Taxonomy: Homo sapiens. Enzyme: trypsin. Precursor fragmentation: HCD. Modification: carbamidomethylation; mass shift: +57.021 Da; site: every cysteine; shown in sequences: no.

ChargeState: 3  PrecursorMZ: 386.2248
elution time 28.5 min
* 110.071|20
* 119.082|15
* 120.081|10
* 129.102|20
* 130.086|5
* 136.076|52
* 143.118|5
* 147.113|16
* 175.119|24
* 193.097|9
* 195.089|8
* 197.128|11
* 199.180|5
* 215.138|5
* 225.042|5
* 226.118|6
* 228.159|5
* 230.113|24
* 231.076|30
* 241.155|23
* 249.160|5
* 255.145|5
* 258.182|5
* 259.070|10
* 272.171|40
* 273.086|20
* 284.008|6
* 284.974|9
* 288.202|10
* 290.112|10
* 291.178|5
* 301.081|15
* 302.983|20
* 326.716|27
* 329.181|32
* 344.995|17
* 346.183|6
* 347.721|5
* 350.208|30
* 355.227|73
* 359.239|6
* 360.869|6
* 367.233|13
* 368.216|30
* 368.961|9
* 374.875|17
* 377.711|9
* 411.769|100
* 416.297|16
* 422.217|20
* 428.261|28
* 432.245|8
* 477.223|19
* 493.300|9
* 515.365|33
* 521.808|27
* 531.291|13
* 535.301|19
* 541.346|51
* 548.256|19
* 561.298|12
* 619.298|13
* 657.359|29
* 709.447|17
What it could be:
1. NGYLGHVIRK (99%)
Modified residues: none | Monoisotopic mass: 1155.6513 Da | Error: +1.1 ppm | Explained intensity: 35% | Neutral mass: 1155.653 Da | Order not shown by the fragments: I8-R9
Peaks accounted for: {"y1 +K": 147.113, "y3 +IR": 416.297, "y4 +V": 515.365, "y5++ +H": 326.716, "y6 +G": 709.447, "y6++": 355.227, "y7++ +L": 411.769, "y8++ +Y": 493.300, "y9++ +G": 521.808, "y1-H2O": 129.102, "y1-NH3": 130.086, "immonium H": 110.071, "immonium Y": 136.076}